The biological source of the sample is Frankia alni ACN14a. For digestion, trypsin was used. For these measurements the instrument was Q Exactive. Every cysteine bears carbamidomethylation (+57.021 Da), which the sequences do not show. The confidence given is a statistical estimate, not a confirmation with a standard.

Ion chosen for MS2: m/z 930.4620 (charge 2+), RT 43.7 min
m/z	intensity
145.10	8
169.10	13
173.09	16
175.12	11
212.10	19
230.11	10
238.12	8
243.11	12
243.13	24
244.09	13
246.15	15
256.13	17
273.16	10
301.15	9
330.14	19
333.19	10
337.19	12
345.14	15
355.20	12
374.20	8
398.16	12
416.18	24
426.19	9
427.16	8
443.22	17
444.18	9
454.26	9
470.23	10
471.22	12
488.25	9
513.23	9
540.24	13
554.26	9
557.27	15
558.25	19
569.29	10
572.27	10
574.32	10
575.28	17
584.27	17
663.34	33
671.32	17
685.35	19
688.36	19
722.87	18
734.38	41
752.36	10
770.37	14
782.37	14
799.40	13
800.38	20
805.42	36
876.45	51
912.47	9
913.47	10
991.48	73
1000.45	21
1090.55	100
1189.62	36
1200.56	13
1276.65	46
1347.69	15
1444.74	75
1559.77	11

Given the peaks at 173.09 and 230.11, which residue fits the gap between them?
The interval measures 57.02 and matches glycine (G), residue mass 57.02.

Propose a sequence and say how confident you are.
ATGADPASVVDAAAGSSVTGR
ID confidence: almost certain

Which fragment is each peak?
m/z 175.12: y1
m/z 333.19: y3
m/z 663.34: y7
m/z 734.38: y8
m/z 805.42: y9
m/z 876.45: y10
m/z 991.48: y11
m/z 1090.55: y12
m/z 1189.62: y13
m/z 1276.65: y14
m/z 1347.69: y15
m/z 1444.74: y16
m/z 722.87: y16++
m/z 1559.77: y17
m/z 173.09: b2
m/z 230.11: b3
m/z 301.15: b4
m/z 416.18: b5
m/z 513.23: b6
m/z 584.27: b7
m/z 770.37: b9
m/z 212.10: b3-H2O
m/z 752.36: b9-H2O
m/z 145.10: a2
m/z 273.16: a4
m/z 169.10: int PA
m/z 238.12: int PAS-H2O
m/z 244.09: int GAD
m/z 256.13: int PAS
m/z 345.14: int TGAD
m/z 355.20: int PASV
m/z 454.26: int PASVV
m/z 569.29: int PASVVD

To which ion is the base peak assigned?
m/z 1090.55 = y12; the last 12 residues (VDAAAGSSVTGR), charge 1+.